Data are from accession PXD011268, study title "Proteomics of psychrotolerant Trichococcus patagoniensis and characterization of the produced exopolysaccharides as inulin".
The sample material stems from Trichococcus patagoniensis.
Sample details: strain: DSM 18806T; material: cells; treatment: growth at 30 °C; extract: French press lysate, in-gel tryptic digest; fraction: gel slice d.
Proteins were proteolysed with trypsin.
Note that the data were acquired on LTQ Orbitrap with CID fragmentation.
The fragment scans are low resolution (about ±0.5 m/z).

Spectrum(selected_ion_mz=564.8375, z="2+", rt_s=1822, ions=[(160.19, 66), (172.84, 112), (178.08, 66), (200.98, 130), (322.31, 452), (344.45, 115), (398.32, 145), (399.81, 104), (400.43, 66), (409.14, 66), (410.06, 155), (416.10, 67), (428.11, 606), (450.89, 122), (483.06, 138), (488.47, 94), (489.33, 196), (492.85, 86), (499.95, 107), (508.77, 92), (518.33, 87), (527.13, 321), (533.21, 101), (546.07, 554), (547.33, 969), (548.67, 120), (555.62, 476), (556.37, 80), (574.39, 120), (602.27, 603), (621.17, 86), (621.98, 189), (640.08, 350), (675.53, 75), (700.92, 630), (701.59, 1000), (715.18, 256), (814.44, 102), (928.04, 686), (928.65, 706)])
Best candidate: SIGGIVLPSSAK
ID confidence: 0.90
Modified residues: none; Elemental formula: C50H89N13O16; Calculated mass: 1127.6550 Da; Matched intensity: 45%; Bonds covered: 5 of 11; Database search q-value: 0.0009; Protein: Co-chaperonin GroES (groES, A0A2T5I8C8); Protein's organism: Trichococcus patagoniensis
Interpreted peaks:
172.84  a2
200.98  b2
410.06  b5-18
428.11  b5
489.33  y5
527.13  b6
555.62  precursor-18^2
602.27  y6
640.08  b7
701.59  y7
814.44  y8
928.65  y10